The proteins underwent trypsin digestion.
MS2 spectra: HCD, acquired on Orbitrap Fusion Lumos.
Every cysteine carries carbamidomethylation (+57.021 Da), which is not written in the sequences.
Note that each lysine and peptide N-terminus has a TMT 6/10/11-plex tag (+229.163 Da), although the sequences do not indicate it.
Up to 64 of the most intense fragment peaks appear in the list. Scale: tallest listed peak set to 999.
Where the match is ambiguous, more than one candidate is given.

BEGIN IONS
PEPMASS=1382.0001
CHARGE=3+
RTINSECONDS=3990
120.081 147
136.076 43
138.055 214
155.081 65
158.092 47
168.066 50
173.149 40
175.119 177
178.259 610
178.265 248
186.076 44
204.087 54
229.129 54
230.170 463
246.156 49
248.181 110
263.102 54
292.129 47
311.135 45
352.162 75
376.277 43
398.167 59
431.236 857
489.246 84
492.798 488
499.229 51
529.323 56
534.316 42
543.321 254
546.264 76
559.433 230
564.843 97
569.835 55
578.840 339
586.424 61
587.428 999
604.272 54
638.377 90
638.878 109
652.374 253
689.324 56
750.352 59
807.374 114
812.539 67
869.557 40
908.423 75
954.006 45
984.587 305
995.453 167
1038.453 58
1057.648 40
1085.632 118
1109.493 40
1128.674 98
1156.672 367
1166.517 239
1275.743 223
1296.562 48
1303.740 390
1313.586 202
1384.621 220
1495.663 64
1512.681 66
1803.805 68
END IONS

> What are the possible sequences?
{"KPGAGDTAFPGTGGFSATFDYQQAFGNSTGGFDGQAR": "near certain"}

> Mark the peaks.
b_1 at 587.43; y_4 at 431.24; b_6^2 at 492.80; tag ion at 230.17; b_9 at 1303.74; b_8 at 1156.67; b_8^2 at 578.84; b_6 at 984.59; b_7^2 at 543.32; b_9^2 at 652.37; y_12 at 1166.52; a_1 at 559.43; a_9 at 1275.74; y_14 at 1384.62; y_13 at 1313.59; y_1 at 175.12; y_10 at 995.45; imm. F at 120.08; b_7 at 1085.63; y_8 at 807.37; a_8 at 1128.67; y_5 at 546.26; y_9 at 908.42; y_17 at 1803.81; b_4 at 812.54; y_15 at 1512.68; internal PG at 155.08; y_15-NH3 at 1495.66; y_7 at 750.35; internal PGAGD at 398.17; b_8-H2O^2 at 569.84; internal FD at 263.10; y_2-NH3 at 229.13; y_2 at 246.16; y_13-NH3 at 1296.56; y_1-NH3 at 158.09; internal YQ at 292.13; b_16^2 at 954.01; imm. Y at 136.08; b_7-H2O^2 at 534.32; y_11 at 1109.49; b_5 at 869.56

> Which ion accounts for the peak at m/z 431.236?
m/z 431.236 is identified as y_4, representing the last 4 residues (GQAR), charge 1+.